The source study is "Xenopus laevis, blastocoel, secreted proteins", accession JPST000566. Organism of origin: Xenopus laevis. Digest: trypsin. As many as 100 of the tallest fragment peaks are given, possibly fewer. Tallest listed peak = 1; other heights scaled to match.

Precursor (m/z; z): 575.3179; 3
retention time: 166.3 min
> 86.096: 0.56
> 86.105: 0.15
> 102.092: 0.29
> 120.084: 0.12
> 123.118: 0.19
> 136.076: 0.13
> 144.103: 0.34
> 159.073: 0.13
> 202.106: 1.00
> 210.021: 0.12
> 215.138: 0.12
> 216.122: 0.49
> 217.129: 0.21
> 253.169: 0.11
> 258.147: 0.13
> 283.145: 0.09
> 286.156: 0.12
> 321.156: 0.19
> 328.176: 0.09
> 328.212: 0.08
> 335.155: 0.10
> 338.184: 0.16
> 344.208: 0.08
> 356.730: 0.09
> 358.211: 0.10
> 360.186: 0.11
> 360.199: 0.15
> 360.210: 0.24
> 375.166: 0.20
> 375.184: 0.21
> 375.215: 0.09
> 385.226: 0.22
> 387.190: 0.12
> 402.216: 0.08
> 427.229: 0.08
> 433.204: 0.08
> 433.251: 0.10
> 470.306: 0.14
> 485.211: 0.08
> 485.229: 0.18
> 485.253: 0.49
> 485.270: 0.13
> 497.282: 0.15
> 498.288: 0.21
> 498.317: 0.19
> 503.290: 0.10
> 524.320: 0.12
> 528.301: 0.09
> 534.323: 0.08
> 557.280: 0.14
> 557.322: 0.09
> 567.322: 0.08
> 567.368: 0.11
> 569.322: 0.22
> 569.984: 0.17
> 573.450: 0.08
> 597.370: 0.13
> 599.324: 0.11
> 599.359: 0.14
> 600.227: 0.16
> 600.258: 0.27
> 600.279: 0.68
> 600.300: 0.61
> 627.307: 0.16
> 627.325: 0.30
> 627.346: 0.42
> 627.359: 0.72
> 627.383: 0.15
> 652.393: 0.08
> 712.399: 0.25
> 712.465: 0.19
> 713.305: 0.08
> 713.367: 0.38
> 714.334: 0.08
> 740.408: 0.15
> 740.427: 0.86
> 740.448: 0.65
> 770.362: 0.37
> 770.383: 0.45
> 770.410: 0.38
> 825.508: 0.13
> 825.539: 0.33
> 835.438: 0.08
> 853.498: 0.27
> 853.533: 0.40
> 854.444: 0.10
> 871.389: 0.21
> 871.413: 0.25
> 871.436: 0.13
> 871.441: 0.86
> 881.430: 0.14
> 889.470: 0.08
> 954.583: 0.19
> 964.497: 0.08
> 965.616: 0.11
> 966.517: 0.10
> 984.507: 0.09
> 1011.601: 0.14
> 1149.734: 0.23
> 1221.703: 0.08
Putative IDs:
1. IRDIELLTGLDFYR [0.99]
Mods: none; Molecular formula: C79H126N20O23; Error: +0.8 ppm; Backbone bonds with an ion: 10 of 13; Measured neutral mass: 1722.932 Da; Residues the ladder does not order: I1-D3, Y13-R14
Ion assignments:
- 338.184: y2+
- 485.253: y3+
- 600.279: y4+
- 713.367: y5+
- 770.383: y6+
- 871.436: y7+
- 984.507: y8+
- 385.226: b3+
- 498.317: b4+
- 627.346: b5+
- 740.427: b6+
- 853.498: b7+
- 954.583: b8+
- 1011.601: b9+
- 321.156: y2-NH3+
- 427.229: y7-H2O++
- 966.517: y8-H2O+
- 253.169: b2-NH3+
- 497.282: b9-H2O++
- 1221.703: b11-H2O+
- 470.306: a4+
- 599.359: a5+
- 569.322: p-H2O+++
- 387.190: internal-TGLD
- 433.204: internal-GLDF
- 86.096: imm. L/I
- 136.076: imm. Y